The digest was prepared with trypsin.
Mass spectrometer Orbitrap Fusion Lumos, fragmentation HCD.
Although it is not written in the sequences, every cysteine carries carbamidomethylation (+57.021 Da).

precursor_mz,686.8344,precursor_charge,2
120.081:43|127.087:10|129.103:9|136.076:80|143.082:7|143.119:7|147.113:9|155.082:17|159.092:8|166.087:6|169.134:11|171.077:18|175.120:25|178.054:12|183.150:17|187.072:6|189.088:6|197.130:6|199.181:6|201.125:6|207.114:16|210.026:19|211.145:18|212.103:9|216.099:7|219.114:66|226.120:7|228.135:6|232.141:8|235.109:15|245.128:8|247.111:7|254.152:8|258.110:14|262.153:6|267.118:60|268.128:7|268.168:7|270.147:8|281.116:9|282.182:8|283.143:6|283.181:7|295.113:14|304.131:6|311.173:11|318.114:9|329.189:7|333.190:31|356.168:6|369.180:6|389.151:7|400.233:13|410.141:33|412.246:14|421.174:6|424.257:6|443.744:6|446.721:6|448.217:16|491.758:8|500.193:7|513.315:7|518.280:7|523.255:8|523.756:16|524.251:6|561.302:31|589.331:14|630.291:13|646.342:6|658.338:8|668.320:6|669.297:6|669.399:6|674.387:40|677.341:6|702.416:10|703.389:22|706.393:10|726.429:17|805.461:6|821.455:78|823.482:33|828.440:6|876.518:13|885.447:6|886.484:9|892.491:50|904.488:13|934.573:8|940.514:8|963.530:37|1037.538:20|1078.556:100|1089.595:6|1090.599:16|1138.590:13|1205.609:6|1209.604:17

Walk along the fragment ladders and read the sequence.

The precursor's neutral mass is 1371.654 Da, given m/z 686.8344 and charge 2+.

y series, read from the C-terminus, beginning at water plus a proton (19.018):
y1 175.120: +156.102 = R
y2 262.153: +87.033 = S
y3 333.190: +71.037 = A
y4 448.217: +115.027 = D
y5 561.302: +113.085 = L/I
y6 674.387: +113.085 = L/I
y7 821.455: +147.068 = F
y8 892.491: +71.036 = A
y9 963.530: +71.039 = A
y10 1078.556: +115.026 = D
y11 1209.604: +131.048 = M
From the final y ion to the whole peptide (MH+): 163.06 = Y

The b series is read from the N-terminus and starts from a proton (1.007):
b2 295.113: +294.106 = possibly F + M(+15.99), or M + Y
b3 410.141: +115.028 = D

Result: YMDAAFLLDASR, 1371.649 Da (calculated). Caveat: nothing in these steps tells L from I.

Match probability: 99%
Labelled peaks: y10 1078.556 | immonium Y 136.076 | y7 821.455 | int AF 219.114 | a2 267.118 | y8 892.491 | immonium F 120.081 | y6 674.387 | y9 963.530 | b3 410.141 | y5 561.302 | y3 333.190 | y1 175.120 | y11 1209.604 | y4 448.217 | b2 295.113 | int DAA 258.110 | int MDA 318.114 | y2-NH3 245.128 | int MDAA 389.151 | int AA 143.082 | y2 262.153 | int DA 187.072